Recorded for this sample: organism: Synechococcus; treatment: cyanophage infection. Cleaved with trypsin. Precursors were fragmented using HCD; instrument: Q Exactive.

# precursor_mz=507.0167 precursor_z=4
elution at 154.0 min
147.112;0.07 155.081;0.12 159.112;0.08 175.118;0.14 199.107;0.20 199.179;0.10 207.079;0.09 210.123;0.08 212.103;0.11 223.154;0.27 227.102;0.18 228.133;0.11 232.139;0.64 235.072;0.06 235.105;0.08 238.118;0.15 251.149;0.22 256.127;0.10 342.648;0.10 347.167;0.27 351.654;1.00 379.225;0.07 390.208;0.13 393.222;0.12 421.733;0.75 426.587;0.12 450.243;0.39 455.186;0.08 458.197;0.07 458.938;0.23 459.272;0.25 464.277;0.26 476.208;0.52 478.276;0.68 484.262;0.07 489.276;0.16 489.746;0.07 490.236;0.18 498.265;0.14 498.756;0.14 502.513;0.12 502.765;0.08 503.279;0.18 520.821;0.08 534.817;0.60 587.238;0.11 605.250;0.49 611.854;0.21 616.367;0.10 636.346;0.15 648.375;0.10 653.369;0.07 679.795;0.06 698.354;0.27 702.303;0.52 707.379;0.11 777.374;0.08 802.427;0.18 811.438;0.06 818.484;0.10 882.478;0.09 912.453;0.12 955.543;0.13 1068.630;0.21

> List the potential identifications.
HILNLGHGILPGTPEEN[Deamidated]GR
Conf.: 0.99
Next best: none

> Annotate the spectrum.
y1 at 175.118; y2 at 232.139; y3 at 347.167; y4 at 476.208; y5 at 605.250; y6 at 702.303; y6++ at 351.654; b2 at 251.149; b4 at 478.276; b6 at 648.375; b7++ at 393.222; b8++ at 421.733; b9 at 955.543; b10 at 1068.630; b10++ at 534.817; b12++ at 611.854; y4-H2O at 458.197; y5-H2O at 587.238; y6-H2O++ at 342.648; b13-H2O++ at 653.369; a2 at 223.154; parent-H2O++++ at 502.513; parent-NH3++++ at 502.765; int PG at 155.081; int TP at 199.107; int PE at 227.102; int LN at 228.133; int PGT-H2O at 238.118; int PGT at 256.127

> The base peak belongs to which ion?
The peak at m/z 351.654 is y6++: the last 6 residues (PEENGR), charge 2+.

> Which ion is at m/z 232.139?
You are looking at y2 at m/z 232.139, which corresponds to the last 2 residues (GR), charge 1+.

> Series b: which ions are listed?
b2, b4, b6, b7, b8, b9, b10 and b12.

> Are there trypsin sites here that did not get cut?
None were missed.